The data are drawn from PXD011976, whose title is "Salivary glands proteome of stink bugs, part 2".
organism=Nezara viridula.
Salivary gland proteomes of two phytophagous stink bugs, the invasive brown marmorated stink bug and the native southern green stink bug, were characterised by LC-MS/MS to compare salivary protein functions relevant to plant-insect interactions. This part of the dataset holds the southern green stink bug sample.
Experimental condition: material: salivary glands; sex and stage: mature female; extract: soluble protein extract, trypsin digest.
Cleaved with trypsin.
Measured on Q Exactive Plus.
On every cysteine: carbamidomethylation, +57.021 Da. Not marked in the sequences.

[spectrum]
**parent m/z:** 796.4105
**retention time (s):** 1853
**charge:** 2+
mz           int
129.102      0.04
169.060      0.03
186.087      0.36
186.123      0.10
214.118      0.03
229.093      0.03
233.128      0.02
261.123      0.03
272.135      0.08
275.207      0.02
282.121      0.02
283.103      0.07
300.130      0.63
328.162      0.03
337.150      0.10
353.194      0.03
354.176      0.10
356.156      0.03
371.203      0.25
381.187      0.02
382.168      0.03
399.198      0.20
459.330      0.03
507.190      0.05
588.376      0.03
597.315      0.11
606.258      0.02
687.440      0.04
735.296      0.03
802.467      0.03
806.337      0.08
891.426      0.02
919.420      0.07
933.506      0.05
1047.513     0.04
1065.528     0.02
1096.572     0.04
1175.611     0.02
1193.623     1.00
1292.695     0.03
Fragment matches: 275.207 y2+ | 459.330 y4+ | 588.376 y5+ | 687.440 y6+ | 802.467 y7+ | 933.506 y8+ | 1096.572 y9+ | 1193.623 y10+ | 597.315 y10++ | 1292.695 y11+ | 186.087 b2+ | 300.130 b3+ | 399.198 b4+ | 129.102 y1-H2O+ | 1175.611 y10-H2O+ | 169.060 b2-NH3+ | 282.121 b3-H2O+ | 283.103 b3-NH3+ | 381.187 b4-H2O+ | 382.168 b4-NH3+ | 272.135 a3+ | 371.203 a4+ | 186.123 int(NV-CO) | 214.118 int(NV) | 229.093 int(NN) | 233.128 int(PY-CO) | 261.123 int(PY) | 328.162 int(NNV) | 507.190 int(PYMD) | 606.258 int(PYMDV)
Sequence: ANNVPYMDVEALKK
Certainty: 99%
Could also be: -
Chemical formula: C70H114N18O22S
Theoretical neutral mass: 1590.8076 Da
Precursor error: -0.7 ppm
Matched intensity: 87%
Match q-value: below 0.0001
Protein: Large ribosomal subunit protein uL1 (NEZAVI_LOCUS11358, A0A9P0MPK4)
Neutral mass: 1590.806 Da
Residues whose order the peaks leave open: A1-N2, A11-L12